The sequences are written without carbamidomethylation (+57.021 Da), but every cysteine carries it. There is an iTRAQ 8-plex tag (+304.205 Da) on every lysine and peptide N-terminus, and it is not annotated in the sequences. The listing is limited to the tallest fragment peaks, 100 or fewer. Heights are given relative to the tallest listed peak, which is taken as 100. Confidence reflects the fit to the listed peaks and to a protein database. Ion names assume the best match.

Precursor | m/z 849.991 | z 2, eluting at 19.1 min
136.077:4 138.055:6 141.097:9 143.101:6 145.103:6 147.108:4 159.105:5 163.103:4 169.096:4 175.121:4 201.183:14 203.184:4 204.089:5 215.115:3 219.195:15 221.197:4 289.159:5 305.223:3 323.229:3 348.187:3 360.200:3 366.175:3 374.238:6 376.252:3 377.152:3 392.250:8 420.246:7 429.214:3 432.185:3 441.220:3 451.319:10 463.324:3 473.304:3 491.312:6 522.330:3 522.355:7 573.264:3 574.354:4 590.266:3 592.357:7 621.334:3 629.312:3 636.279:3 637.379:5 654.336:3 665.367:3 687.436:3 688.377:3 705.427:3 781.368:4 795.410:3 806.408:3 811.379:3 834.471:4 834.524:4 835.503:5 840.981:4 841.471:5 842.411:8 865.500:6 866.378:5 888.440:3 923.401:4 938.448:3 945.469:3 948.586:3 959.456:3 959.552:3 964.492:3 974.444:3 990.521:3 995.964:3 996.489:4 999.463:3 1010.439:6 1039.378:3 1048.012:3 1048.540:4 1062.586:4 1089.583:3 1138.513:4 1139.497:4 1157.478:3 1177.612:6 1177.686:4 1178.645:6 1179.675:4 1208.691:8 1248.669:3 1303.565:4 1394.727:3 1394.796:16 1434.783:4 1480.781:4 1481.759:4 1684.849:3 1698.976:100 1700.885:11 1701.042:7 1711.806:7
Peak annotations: 392.250 -> b1 | 451.319 -> y1 | 463.324 -> a2 | 473.304 -> b2-H2O | 491.312 -> b2 | 522.355 -> y2 | 574.354 -> b3-H2O | 592.357 -> b3 | 637.379 -> y3 | 687.436 -> b4-H2O | 834.471 -> b5 | 840.981 -> precursor-H2O^2 | 841.471 -> precursor-NH3^2 | 865.500 -> y5 | 1062.586 -> b7 | 1177.612 -> b8 | 1208.691 -> y8 | 1248.669 -> b9 | 1698.976 -> precursor
Call: SVTLELDDAK, probability 0.99
Modifications: only the fixed ones
Formula: C60[13C]14H127N17[15N]2O25
Calculated monoisotopic mass: 1697.9661 Da
Share of listed intensity explained: 36%
Bond coverage: 7 of 9
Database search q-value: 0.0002
Observed mass: 1697.967 Da
Order not fixed by the main ion series: L4-E5, L6-D7

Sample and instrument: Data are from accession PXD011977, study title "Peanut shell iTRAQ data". Derived from Arachis hypogaea. Experimental condition: run type: fraction series; material: shell; extract: high-pH reversed-phase peptide fraction; itraq channels: mixed treatment conditions. Digest: trypsin. The instrument in this experiment was TripleTOF 5600.